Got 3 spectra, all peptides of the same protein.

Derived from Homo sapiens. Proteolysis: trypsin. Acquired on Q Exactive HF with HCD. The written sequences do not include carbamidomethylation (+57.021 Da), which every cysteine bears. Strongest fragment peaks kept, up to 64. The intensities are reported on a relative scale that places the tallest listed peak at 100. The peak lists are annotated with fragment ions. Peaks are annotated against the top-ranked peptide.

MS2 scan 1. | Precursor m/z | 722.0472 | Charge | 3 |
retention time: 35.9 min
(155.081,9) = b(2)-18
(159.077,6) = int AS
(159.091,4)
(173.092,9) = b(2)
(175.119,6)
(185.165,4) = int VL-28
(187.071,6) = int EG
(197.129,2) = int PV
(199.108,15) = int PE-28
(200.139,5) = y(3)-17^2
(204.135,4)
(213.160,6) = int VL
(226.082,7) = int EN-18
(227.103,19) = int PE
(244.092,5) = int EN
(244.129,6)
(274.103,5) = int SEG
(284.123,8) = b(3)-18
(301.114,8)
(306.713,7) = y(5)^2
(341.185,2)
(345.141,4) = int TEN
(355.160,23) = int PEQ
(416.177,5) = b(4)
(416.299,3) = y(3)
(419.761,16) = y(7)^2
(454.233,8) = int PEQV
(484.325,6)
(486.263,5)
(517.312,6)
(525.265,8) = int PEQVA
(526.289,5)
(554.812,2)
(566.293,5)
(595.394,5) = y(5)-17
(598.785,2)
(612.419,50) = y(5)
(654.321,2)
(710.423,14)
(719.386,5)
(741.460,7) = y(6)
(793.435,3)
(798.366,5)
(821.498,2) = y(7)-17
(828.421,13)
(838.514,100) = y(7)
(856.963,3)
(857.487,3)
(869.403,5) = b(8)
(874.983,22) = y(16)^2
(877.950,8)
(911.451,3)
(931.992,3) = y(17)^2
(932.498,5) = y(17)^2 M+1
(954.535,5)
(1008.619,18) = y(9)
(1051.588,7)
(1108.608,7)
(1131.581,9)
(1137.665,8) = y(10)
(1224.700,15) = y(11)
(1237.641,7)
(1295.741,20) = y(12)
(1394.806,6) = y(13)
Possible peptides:
1. ATENPEQVASEGLPEPVLRK (0.99)

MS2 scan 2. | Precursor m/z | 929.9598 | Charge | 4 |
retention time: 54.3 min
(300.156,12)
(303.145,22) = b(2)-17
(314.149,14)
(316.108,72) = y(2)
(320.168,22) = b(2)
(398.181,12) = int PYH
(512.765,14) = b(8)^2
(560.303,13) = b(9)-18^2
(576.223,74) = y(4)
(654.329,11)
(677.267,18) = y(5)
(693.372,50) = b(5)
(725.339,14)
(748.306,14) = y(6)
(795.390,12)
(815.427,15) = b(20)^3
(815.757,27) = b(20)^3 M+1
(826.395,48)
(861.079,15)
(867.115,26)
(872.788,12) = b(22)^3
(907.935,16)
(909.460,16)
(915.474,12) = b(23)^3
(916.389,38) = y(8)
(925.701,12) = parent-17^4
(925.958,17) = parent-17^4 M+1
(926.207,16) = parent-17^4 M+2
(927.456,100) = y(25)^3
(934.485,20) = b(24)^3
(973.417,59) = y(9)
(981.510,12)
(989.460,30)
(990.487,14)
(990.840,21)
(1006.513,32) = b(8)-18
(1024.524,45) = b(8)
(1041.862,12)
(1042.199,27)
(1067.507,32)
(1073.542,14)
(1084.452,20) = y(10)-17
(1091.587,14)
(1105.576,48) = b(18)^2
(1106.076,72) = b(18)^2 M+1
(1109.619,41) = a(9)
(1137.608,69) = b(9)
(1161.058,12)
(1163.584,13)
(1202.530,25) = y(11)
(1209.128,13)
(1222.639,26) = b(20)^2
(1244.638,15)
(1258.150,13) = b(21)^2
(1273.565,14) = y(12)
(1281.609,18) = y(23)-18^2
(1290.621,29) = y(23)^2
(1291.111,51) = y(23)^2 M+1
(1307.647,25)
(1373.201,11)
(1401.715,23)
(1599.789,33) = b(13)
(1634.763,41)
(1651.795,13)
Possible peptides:
1. YRPLYPFSLPYSDFPRPLPHATQGPAATPYHC (0.99)

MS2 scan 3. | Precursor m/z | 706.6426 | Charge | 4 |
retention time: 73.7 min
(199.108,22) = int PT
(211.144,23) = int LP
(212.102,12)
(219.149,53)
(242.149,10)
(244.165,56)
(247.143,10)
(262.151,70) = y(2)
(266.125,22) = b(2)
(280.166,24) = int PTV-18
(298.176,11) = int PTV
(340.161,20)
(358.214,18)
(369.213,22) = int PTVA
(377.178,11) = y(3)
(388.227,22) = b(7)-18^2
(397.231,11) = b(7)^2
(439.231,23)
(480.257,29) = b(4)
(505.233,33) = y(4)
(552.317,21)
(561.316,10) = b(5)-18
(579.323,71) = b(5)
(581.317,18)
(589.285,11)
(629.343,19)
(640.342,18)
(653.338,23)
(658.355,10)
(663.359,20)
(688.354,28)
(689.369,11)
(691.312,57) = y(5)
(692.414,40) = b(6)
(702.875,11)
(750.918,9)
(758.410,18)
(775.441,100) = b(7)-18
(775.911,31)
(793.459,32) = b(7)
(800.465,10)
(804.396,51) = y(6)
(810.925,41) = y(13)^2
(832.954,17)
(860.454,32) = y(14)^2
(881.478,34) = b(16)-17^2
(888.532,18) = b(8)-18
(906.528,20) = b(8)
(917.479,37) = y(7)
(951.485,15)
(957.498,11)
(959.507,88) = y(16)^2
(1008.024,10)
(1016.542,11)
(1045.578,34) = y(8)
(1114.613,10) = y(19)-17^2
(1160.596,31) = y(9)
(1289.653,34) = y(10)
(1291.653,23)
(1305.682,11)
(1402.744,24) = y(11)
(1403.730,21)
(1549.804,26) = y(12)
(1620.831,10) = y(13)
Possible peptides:
1. HQTLVLTLPTVAFLEDKLLWQDSR (0.99)

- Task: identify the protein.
  Large ribosomal subunit protein uL4m (MRPL4, Q9BYD3).

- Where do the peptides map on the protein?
  ATENPEQVASEGLPEPVLRK (31-50), HQTLVLTLPTVAFLEDKLLWQDSR (256-279), YRPLYPFSLPYSDFPRPLPHATQGPAATPYHC (280-311).

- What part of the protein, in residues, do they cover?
  Out of 311 residues, 76; that is 24%.